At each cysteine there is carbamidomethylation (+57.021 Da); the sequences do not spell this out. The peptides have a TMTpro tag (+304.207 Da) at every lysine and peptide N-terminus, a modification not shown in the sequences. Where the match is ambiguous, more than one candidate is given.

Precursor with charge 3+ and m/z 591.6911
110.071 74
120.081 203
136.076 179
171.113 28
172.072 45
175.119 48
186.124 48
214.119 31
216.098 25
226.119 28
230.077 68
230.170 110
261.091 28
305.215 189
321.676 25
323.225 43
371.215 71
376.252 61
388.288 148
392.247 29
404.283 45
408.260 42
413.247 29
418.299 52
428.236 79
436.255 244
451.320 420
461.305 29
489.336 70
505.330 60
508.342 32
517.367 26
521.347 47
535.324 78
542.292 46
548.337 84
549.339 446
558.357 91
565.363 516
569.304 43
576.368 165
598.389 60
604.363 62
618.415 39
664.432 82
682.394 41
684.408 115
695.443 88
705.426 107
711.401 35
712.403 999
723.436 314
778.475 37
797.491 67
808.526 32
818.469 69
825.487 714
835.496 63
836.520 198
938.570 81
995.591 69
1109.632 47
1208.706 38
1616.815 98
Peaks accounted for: imm(Y) 136.076 | int LG 171.113 | int GN 172.072 | int NV-CO 186.124 | int NV 214.119 | intact tag 305.215 | a1+ 408.260 | b1+ 436.255 | y1+ 451.320 | a2+ 521.347 | y2-NH3+ 548.337 | b2+ 549.339 | y2+ 565.363 | y3+ 664.432 | a3+ 684.408 | b3+ 712.403 | y4+ 778.475 | a4+ 797.491 | y5-NH3+ 818.469 | b4+ 825.487 | y5+ 835.496 | b5+ 938.570 | b6+ 995.591 | b7+ 1109.632 | b8+ 1208.706
Top candidate: MLYLLGNVNK [99%]
PTMs: only the fixed ones; Precursor error: -0.0 ppm; Matched intensity: 62%; Cleavages seen: 9 of 9; Species: Mus musculus; Specificity: one end was not made by the enzyme

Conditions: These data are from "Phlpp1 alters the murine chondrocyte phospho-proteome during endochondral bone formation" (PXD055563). The analysed material came from Mus musculus. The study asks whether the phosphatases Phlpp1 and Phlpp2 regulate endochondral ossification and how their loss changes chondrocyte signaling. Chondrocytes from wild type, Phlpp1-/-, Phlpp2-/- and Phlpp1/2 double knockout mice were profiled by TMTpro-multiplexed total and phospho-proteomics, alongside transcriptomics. Sample details: material: chondrocytes; extract: total protein (unenriched); fraction: 07. Digestion: trypsin. The instrument used was Orbitrap Fusion Lumos.